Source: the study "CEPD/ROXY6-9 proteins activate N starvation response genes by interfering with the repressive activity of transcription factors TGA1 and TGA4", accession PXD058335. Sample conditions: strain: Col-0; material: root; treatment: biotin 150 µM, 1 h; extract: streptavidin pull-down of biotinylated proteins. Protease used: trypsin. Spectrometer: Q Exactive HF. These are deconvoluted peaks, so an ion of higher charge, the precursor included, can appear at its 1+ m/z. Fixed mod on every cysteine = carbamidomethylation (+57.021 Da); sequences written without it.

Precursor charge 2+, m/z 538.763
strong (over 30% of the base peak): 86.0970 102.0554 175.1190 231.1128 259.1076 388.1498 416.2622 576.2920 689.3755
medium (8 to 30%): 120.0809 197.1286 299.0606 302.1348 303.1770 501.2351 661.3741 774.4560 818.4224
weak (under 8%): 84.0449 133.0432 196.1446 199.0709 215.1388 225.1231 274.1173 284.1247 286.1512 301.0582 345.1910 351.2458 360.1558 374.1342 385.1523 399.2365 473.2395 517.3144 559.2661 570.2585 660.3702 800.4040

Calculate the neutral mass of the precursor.
Take the m/z, subtract 1.00728, multiply what remains by 2, and you get 1075.511 Da.

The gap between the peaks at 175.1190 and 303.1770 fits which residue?
A residue mass of 128.0586, that of glutamine (Q), matches the observed gap of 128.0580.

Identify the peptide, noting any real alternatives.
[Gln->pyro-Glu]-QFELCLQR [0.99]

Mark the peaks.
a1	84.0449
immonium L/I	86.0970
immonium E	102.0554
immonium F	120.0809
immonium C(cam)	133.0432
y1	175.1190
a2	231.1128
b2	259.1076
y2-NH3	286.1512
y2	303.1770
y5++	345.1910
a3	360.1558
b3	388.1498
y3-NH3	399.2365
y3	416.2622
a4	473.2395
b4	501.2351
y4-NH3	559.2661
y4	576.2920
y5	689.3755
y6-H2O	800.4040
y6	818.4224

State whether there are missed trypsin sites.
No.